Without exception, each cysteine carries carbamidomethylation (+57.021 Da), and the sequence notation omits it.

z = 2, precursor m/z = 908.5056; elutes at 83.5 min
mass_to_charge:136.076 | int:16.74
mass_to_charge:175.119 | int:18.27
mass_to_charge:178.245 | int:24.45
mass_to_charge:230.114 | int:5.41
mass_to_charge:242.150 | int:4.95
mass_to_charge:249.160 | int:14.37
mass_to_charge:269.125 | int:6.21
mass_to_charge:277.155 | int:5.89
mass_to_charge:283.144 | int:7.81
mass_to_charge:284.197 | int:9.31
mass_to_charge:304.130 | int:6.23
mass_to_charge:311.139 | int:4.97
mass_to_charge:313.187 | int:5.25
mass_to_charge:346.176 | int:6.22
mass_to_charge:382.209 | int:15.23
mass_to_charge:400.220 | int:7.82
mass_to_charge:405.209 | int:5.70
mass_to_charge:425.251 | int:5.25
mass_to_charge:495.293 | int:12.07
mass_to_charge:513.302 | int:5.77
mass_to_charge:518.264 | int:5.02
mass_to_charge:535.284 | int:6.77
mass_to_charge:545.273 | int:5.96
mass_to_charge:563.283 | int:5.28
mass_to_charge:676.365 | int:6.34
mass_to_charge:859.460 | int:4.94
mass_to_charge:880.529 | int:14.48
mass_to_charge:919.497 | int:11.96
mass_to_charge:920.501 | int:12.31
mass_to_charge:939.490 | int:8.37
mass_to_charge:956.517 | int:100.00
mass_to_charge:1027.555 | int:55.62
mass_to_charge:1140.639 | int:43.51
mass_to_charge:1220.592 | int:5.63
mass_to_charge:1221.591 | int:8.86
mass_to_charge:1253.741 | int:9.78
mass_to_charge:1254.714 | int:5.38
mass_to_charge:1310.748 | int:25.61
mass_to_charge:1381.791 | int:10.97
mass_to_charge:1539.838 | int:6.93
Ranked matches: {"IYSAAGLLAPGQGLVTER": 0.99}
Mods: none | Chemical formula: C81H134N22O25 | Calculated monoisotopic mass: 1814.9890 Da | Mass error: +4.2 ppm | Explained intensity: 69% | Bond coverage: 10 of 17 | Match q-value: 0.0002 | Observed mass: 1814.997 Da | Order taken from the database: I1-Y2, S3-A4, G11-V15, T16-E17
Matched peaks: 175.119: y1, 405.209: y3, 859.460: y8, 956.517: y9, 1027.555: y10, 1140.639: y11, 1310.748: y13, 1381.791: y14, 1539.838: y16, 277.155: b2, 563.283: b6, 676.365: b7, 939.490: y9-NH3, 346.176: b3-H2O, 545.273: b6-H2O, 249.160: a2, 535.284: a6, 230.114: internal SAA, 242.150: internal AGL, 284.197: internal GLL, 313.187: internal AAGL, 136.076: immonium Y

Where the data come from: In terms of species, the sample is from Moorella thermoacetica ATCC 39073. Sample details: strain: ATCC 39073. Proteins were subjected to digestion with trypsin. MS/MS on Orbitrap Fusion Lumos, fragmentation by HCD.